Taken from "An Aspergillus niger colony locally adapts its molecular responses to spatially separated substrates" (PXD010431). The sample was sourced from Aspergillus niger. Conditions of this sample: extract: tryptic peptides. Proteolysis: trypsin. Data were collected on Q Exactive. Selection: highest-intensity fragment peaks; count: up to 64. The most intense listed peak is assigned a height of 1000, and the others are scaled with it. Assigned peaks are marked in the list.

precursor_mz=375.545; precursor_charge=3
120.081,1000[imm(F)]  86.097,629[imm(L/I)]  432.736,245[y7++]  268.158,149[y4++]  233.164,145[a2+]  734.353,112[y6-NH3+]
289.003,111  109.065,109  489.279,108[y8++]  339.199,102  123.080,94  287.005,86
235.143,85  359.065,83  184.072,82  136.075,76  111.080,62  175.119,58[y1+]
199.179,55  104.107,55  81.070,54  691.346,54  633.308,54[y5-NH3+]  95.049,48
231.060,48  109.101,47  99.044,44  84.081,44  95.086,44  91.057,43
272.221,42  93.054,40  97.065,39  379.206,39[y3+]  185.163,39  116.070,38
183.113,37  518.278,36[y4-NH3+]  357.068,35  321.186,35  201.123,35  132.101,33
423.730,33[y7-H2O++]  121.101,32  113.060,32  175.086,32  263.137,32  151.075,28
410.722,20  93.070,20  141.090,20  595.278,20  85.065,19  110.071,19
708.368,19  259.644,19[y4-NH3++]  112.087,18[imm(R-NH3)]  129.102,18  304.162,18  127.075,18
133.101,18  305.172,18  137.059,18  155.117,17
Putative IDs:
1. FLLTDRFGR [98%]
Modifications: none
Formula: C52H81N15O13
Share of listed intensity explained: 54%
Bond coverage: 5 of 8
Cleavage: one end was not made by the enzyme